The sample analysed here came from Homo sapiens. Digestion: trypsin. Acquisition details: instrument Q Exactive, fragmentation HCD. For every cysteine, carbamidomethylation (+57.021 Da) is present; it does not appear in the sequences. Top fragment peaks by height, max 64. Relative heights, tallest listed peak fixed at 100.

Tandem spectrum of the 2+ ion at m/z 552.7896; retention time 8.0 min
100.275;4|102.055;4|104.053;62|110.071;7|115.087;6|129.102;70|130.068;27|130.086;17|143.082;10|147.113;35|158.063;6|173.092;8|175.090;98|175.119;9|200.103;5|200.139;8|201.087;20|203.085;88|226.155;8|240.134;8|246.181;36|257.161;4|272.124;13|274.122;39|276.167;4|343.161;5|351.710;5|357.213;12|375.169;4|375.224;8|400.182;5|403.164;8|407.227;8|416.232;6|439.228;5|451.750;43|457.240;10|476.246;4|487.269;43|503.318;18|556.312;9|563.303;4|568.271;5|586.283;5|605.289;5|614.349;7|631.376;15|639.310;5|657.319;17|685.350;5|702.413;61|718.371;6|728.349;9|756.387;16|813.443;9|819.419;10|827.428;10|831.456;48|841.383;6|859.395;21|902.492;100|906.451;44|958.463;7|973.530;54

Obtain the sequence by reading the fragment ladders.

Precursor: m/z 552.7896; charge: 2+; neutral mass: 1103.565 Da.

The y ladder begins at 19.018 (water plus a proton) and is read from the C-terminus:
y1 147.113: +128.095 = K
y2 246.181: +99.068 = V
y3 375.224: +129.043 = maybe E
y4 503.318: +128.094 = K
y5 631.376: +128.058 = Q
y6 702.413: +71.037 = A
y7 831.456: +129.043 = E
y8 902.492: +71.036 = A
y9 973.530: +71.038 = A
Going from the last y ion to the whole peptide (MH+): 131.04 = M

b ladder from the N-terminus, baseline proton = 1.007:
b2 203.085: +202.078 = a gap, perhaps A + M, or D + S, or T + T
b3 274.122: +71.037 = A
b4 403.164: +129.042 = E
b? 859.395: +456.231 = a gap that this step does not resolve
b? 958.463: +99.068 = V
Final b -> MH+ less water: 128.10 = K

These steps get as far as MAAEAQK<gap 129.043>VK, leaving the gaps open.

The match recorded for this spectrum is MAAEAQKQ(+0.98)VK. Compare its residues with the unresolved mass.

Gap 129.043 -> Q(+0.98) (129.043)
Peptide mass: 1103.564 Da (calculated).

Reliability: firm
What each peak is:
102.055  imm. E
104.053  imm. M
115.087  internal AA-CO
129.102  y1-H2O
130.086  y1-NH3
143.082  internal AA
147.113  y1
173.092  internal AE-CO
175.090  a2
200.103  internal AQ
201.087  internal AE
203.085  b2
246.181  y2
257.161  internal QK
272.124  internal AAE
274.122  b3
343.161  internal AAEA
351.710  y6++
357.213  y3-H2O
375.169  a4
375.224  y3
400.182  internal AEAQ
403.164  b4
407.227  y7-H2O++
416.232  y7++
451.750  y8++
457.240  internal EAQK
487.269  y9++
503.318  y4
614.349  y5-NH3
631.376  y5
702.413  y6
813.443  y7-H2O
831.456  y7
841.383  b8-H2O
859.395  b8
902.492  y8
958.463  b9
973.530  y9